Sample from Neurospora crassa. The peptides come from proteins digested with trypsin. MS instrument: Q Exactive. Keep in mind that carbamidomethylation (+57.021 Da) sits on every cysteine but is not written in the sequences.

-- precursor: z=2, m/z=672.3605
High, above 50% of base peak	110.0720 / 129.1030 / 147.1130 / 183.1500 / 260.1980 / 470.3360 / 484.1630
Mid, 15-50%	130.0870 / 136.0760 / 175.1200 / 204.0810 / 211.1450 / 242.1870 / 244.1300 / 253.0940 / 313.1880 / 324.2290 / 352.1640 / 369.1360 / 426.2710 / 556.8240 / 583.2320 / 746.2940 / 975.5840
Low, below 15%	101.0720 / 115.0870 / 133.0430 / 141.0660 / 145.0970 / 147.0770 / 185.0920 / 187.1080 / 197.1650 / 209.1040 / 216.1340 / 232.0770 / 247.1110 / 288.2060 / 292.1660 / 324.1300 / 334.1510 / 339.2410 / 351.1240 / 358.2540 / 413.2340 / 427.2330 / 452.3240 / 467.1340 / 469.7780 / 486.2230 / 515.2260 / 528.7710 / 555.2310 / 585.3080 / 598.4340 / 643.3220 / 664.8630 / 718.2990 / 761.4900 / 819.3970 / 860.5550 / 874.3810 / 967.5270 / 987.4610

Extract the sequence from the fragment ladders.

The precursor has m/z 672.3605 and charge 2+, which gives a neutral mass of 1342.706 Da.

y ions: C-terminus first, starting mass water plus a proton (19.018):
y1 147.1130: +128.0952 = K
y2 260.1980: +113.0850 = L/I
y4 470.3360: +210.1380 = a gap that may be L/I + P (this step gives no order)
y5 598.4340: +128.0980 = K
y6 761.4900: +163.0560 = Y
y7 860.5550: +99.0650 = V
y8 975.5840: +115.0290 = D
Gap from the last y ion to MH+: 368.13 = a gap (residues unknown)

b series, read from the N-terminus, beginning at a proton (1.007):
b2 232.0770: +231.0697 = a gap that may be A + C(+57.02) (this step gives no order)
b3 369.1360: +137.0590 = H
b4 484.1630: +115.0270 = D
b5 583.2320: +99.0690 = V
b6 746.2940: +163.0620 = Y
b7 874.3810: +128.0870 = K

The steps fix <231.0697>HDVYK<210.1380>LK, where a mass stands for residues that they leave open. I and L are not distinguished.

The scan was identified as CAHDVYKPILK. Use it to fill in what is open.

231.0697 = C[+57.0215]A (calculated 231.068)
210.1380 = PI (calculated 210.137)
Calculated mass 1342.707 Da; observed 1342.706 Da.

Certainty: 99%
Assigned peaks:
- 110.0720: immonium H
- 129.1030: y1-H2O+
- 470.3360: y4+
- 260.1980: y2+
- 484.1630: b4+
- 147.1130: y1+
- 183.1500: internal-PI-CO
- 583.2320: b5+
- 211.1450: internal-PI
- 253.0940: internal-HD
- 130.0870: y1-NH3+
- 369.1360: b3+
- 746.2940: b6+
- 204.0810: a2+
- 556.8240: y9++
- 324.2290: internal-PIL
- 975.5840: y8+
- 136.0760: immonium Y
- 242.1870: y2-H2O+
- 352.1640: internal-HDV
- 860.5550: y7+
- 452.3240: y4-H2O+
- 761.4900: y6+
- 874.3810: b7+
- 515.2260: internal-HDVY
- 351.1240: b3-H2O+
- 486.2230: b8++
- 209.1040: internal-AH
- 292.1660: internal-YK
- 598.4340: y5+
- 232.0770: b2+
- 718.2990: a6+
- 133.0430: a1+
- 339.2410: internal-KPI
- 324.1300: internal-AHD